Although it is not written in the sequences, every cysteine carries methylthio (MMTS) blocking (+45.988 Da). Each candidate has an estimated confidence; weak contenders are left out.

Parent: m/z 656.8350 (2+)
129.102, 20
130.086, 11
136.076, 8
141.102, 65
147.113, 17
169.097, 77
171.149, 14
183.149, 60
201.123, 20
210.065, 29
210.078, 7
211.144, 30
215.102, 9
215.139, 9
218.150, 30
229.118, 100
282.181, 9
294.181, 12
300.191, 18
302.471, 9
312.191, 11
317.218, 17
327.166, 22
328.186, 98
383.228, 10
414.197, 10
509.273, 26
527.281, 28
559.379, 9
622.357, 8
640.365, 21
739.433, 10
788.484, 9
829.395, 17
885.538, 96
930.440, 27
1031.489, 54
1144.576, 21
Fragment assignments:
147.113,y1
218.150,y2
317.218,y3
829.395,y7
930.440,y8
1031.489,y9
1144.576,y10
169.097,b2
282.181,b3
383.228,b4
129.102,y1-H2O
130.086,y1-NH3
201.123,y2-NH3
300.191,y3-NH3
141.102,a2
294.181,internal-PLT-H2O
312.191,internal-PLT
136.076,Imm-Y
Candidate: APLTTCYSLVAK, 99%
Chemical formula: C58H97N13O17S2; Calculated monoisotopic mass: 1311.6567 Da; Precursor error: -0.9 ppm; Intensity explained: 42%; Bond coverage: 7 of 11; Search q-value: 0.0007
Likely co-fragmented peptide: IDVVPSAASLIVK, 2+, precursor 656.40. Ions: b2 229.118, b3 328.186, y5 559.379, y8 788.484, y9 885.538

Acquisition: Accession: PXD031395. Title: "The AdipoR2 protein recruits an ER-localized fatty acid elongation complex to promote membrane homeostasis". Species listed for the study: Caenorhabditis elegans and Homo sapiens. Recorded for this sample: material: whole worms; genotype: HA::PAQR-2 (endogenous tag); extract: anti-HA immunoprecipitate; method: Q Exactive HF, HCD. Proteolysis: trypsin. The peptide ions were fragmented by HCD.